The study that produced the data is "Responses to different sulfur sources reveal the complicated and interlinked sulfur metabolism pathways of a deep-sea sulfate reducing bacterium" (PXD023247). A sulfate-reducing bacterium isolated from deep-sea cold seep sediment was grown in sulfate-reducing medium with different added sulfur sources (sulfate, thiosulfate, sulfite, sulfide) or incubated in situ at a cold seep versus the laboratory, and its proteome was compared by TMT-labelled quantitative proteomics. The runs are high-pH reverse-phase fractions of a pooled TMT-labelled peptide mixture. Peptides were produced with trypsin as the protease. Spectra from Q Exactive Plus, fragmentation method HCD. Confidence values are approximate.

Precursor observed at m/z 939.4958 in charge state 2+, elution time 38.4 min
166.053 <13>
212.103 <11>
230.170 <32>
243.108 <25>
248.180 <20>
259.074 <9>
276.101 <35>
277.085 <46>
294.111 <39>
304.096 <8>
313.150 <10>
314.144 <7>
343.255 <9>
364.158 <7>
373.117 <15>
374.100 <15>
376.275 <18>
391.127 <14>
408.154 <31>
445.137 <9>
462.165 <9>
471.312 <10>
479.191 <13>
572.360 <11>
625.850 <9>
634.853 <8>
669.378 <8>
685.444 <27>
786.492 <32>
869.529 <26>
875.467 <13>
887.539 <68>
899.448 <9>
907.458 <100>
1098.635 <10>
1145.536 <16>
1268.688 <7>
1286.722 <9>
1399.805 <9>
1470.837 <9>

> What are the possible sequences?
[+229.1629]-LQTLTTPNTSLANQM[+15.9949]
Estimated probability: 0.99

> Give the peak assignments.
166.053 y1 +M[+15.9949]
294.111 y2 +Q
408.154 y3 +N
479.191 y4 +A
343.255 b1 +[+229.1629]-L
471.312 b2 +Q
572.360 b3 +T
685.444 b4 +L
786.492 b5 +T
887.539 b6 +T
1098.635 b8 +PN
1286.722 b10 +TS
1399.805 b11 +L
1470.837 b12 +A
276.101 y2-H2O
277.085 y2-NH3
391.127 y3-NH3
462.165 y4-NH3
869.529 b6-H2O
212.103 PN internal
243.108 NQ internal
313.150 TPN internal
314.144 ANQ internal
230.170 tag ion

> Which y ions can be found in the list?
y1, y2, y3 and y4.

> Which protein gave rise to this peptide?
Alanine--glyoxylate aminotransferase family protein (E8L03_19255, A0ABX6NMI2), residues 241 to 255; the same sequence is also encoded elsewhere (other genes: 1).